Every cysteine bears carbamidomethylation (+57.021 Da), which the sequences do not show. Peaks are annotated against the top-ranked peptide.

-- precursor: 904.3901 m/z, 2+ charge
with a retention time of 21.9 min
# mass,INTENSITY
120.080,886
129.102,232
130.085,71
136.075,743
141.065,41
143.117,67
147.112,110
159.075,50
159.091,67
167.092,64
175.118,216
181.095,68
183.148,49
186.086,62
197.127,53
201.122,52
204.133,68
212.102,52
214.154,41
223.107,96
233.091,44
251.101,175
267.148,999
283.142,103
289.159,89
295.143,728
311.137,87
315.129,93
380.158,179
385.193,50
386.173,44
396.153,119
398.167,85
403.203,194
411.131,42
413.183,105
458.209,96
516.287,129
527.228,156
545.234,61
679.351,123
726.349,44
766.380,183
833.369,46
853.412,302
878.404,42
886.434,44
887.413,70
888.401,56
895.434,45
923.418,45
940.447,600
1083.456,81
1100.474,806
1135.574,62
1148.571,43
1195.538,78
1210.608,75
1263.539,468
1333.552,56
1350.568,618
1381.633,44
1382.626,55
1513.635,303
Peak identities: imm. F = 120.08, imm. Y = 136.08, y1+ = 175.12, int YS-CO = 223.11, int YS-H2O = 233.09, int YS = 251.10, a2+ = 267.15, int FY-CO = 283.14, y2+ = 289.16, b2+ = 295.14, int FY = 311.14, int FYS-H2O = 380.16, y3-H2O+ = 385.19, y3-NH3+ = 386.17, int FYS = 398.17, y3+ = 403.20, int SYC = 411.13, b3+ = 458.21, y4+ = 516.29, b4-H2O+ = 527.23, b4+ = 545.23, y5+ = 679.35, y6+ = 766.38, y7+ = 853.41, y8-NH3+ = 923.42, y8+ = 940.45, y9-NH3+ = 1083.46, y9+ = 1100.47, y10+ = 1263.54, y11-NH3+ = 1333.55, y11+ = 1350.57, y12+ = 1513.64
Top hit: FFYSYCSSSYLNNR
How sure: 0.99
Modified residues: only the fixed ones
Calculated mass: 1806.7672 Da
Precursor error: -0.8 ppm
Bond coverage: 12 of 13
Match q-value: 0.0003
Organism: Arabidopsis thaliana

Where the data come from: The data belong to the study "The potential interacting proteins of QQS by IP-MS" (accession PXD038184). The sample was obtained from Arabidopsis thaliana. Sample details: material: anthers; time: flower stage 12-15; extract: immunoprecipitate. Digestion enzyme: trypsin. Fragmentation was carried out by HCD, with LTQ as the instrument.